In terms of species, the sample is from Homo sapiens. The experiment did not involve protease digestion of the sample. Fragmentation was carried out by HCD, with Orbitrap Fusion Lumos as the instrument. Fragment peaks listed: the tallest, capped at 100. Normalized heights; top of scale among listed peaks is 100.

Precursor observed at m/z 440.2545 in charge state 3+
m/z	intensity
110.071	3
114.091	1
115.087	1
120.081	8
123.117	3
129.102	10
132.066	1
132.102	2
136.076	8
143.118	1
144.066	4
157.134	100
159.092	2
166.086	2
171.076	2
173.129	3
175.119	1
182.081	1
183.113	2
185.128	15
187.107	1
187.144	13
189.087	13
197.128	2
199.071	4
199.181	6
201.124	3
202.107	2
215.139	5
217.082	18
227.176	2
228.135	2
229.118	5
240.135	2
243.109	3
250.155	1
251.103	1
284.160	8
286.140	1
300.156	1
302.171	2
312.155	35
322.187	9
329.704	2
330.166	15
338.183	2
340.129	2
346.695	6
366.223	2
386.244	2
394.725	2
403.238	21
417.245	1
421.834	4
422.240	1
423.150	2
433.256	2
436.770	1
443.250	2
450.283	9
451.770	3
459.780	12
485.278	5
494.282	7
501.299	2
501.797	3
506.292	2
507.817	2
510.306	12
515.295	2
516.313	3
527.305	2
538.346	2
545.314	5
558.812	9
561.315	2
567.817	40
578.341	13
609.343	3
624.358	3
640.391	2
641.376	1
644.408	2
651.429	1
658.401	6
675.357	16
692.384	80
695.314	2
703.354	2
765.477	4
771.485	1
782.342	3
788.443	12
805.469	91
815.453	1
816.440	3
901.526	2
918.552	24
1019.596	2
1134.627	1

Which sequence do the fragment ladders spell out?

Precursor (3+) at m/z 440.2545: neutral mass 1317.742 Da.

y series from the C-terminal end, starting value H2O + H+ (19.018):
y1 166.086: +147.068 = F
y2 322.187: +156.101 = R
y3 450.283: +128.096 = K
y4 578.341: +128.058 = Q
y5 692.384: +114.043 = N
y6 805.469: +113.085 = L/I
y7 918.552: +113.083 = L/I
y8 1019.596: +101.044 = T
y9 1134.627: +115.031 = D
From: last y ion; to: whole peptide (MH+); difference: 184.12 = perhaps A + L/I (order unknown)

The b-ion series, read from the N-terminus, with a start of 1.007 (one proton):
b2 185.128: +184.121 = perhaps A + L/I (order unknown)
b3 300.156: +115.028 = D

Reading, N- to C-terminus: (184.121 Da)DTLLNQKRF (unresolved stretches are given as masses). Leu and Ile weigh the same, so both are written L.

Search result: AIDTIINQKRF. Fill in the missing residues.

The gap of 184.121 is AI, calculated 184.121.
Calculated mass 1317.740 Da; observed 1317.742 Da.

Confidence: 99%
Peak identities:
mz,ion
166.086,y1
322.187,y2
450.283,y3
578.341,y4
692.384,y5
346.695,y5 2+
805.469,y6
403.238,y6 2+
918.552,y7
459.780,y7 2+
1019.596,y8
510.306,y8 2+
1134.627,y9
567.817,y9 2+
624.358,y10 2+
185.128,b2
300.156,b3
433.256,y3-NH3
561.315,y4-NH3
675.357,y5-NH3
338.183,y5-NH3 2+
788.443,y6-NH3
394.725,y6-NH3 2+
901.526,y7-NH3
501.299,y8-H2O 2+
558.812,y9-H2O 2+
157.134,a2
187.144,int TI-CO
189.087,int DT-CO
197.128,int TI-H2O
199.071,int DT-H2O
199.181,int II-CO
201.124,int ID-CO
215.139,int TI
217.082,int DT
227.176,int II
228.135,int IN
229.118,int ID
243.109,int NQ
312.155,int IDT-H2O
330.166,int IDT
443.250,int IDTI
527.305,int NQKR
120.081,imm F